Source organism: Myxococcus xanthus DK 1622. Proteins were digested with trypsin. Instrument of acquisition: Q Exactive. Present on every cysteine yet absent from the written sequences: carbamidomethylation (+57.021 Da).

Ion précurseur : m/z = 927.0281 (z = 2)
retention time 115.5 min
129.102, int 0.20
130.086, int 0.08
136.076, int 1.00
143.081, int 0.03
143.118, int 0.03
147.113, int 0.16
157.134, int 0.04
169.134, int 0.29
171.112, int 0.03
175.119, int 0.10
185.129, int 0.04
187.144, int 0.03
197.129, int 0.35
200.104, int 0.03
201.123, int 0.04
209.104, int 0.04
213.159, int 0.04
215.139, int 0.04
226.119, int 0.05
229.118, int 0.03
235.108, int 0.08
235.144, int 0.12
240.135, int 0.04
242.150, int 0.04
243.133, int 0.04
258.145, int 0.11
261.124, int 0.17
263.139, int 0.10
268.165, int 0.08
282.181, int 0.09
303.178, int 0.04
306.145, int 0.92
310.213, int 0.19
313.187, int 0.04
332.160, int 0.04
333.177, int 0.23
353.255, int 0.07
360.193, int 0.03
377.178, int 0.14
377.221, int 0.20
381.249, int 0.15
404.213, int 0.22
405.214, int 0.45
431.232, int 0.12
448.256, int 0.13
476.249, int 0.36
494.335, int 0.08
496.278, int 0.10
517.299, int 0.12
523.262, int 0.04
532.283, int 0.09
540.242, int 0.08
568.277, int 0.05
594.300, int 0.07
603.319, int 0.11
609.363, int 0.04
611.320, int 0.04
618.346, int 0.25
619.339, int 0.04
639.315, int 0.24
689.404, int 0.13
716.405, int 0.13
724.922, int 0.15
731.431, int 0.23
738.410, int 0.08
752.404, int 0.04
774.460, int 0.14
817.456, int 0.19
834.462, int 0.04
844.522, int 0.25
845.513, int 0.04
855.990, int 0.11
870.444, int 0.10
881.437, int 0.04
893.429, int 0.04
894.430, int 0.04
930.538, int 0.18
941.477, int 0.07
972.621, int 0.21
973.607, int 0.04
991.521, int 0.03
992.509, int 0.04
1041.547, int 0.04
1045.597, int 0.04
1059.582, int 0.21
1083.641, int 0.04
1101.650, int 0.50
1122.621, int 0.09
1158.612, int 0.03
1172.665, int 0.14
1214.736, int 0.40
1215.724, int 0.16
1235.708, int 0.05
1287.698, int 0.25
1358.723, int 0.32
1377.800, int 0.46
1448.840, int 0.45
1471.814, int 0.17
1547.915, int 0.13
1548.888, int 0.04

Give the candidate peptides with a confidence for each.
AAYVAYIEKLLTLAGEK
Confidence: 99%
Also possible: nothing close

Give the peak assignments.
ion	m/z
y1-H2O	129.102
y1-NH3	130.086
immonium Y	136.076
b2	143.081
int VA-CO	143.118
y1	147.113
int LA-CO	157.134
int VA	171.112
int LA	185.129
int LT-CO	187.144
int LT-H2O	197.129
int LT	215.139
int AY	235.108
int YV-CO	235.144
int LAG	242.150
int IE	243.133
y2-H2O	258.145
int YV	263.139
b3	306.145
y3	333.177
a4	377.221
y4	404.213
b4	405.214
a5	448.256
b5	476.249
y5	517.299
a6	611.320
y6	618.346
b6	639.315
y12++	689.404
y13++	724.922
y7	731.431
b7	752.404
y14++	774.460
y8	844.522
y15++	855.990
b8	881.437
y9	972.621
b9-H2O	991.521
b9-NH3	992.509
y10-H2O	1083.641
y10	1101.650
b10	1122.621
y11	1214.736
b11	1235.708
y12	1377.800
y13	1448.840
y14	1547.915

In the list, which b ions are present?
b2, b3, b4, b5, b6, b7, b8, b10 and b11.

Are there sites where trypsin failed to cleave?
1 (after K9).

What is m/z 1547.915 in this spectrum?
m/z 1547.915 is labelled y14, which refers to the last 14 residues (VAYIEKLLTLAGEK), charge 1+.

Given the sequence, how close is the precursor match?
Calculated m/z: 927.0246; error: +3.8 ppm.